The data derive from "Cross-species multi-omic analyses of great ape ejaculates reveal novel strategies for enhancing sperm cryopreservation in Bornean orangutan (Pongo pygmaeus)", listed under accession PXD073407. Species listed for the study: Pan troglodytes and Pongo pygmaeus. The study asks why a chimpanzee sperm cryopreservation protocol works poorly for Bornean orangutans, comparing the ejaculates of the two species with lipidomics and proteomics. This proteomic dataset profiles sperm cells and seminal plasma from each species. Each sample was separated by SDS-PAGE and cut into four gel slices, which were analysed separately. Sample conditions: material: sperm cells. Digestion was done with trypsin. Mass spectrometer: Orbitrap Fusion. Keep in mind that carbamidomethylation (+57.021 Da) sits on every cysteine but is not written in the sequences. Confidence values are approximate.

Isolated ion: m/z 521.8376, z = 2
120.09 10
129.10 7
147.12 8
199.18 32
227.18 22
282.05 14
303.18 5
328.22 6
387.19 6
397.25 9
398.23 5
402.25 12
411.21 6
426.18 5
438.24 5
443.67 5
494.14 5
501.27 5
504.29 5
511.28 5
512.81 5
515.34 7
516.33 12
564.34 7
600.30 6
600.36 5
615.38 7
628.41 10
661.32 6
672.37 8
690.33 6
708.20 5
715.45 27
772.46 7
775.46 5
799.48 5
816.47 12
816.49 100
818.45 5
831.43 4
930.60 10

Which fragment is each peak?
y3 at 402.25 | y4 at 515.34 | y5 at 628.41 | y6 at 715.45 | y7 at 816.49 | b2 at 227.18 | b3 at 328.22 | y7-NH3 at 799.48 | b4-H2O at 397.25 | a2 at 199.18

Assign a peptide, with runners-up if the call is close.
ILTSILNIR (90%)

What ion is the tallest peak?
Ion y7 is the peak at m/z 816.49: the last 7 residues (TSILNIR), charge 1+.

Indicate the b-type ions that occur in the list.
b2 and b3.

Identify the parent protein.
Zinc finger MYND-type containing 12 (ZMYND12, H2R436, Pan troglodytes), residues 287 to 295 (shared; other genes: 1).

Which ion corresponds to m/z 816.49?
m/z 816.49 is assigned as y7, that is, the last 7 residues (TSILNIR), charge 1+.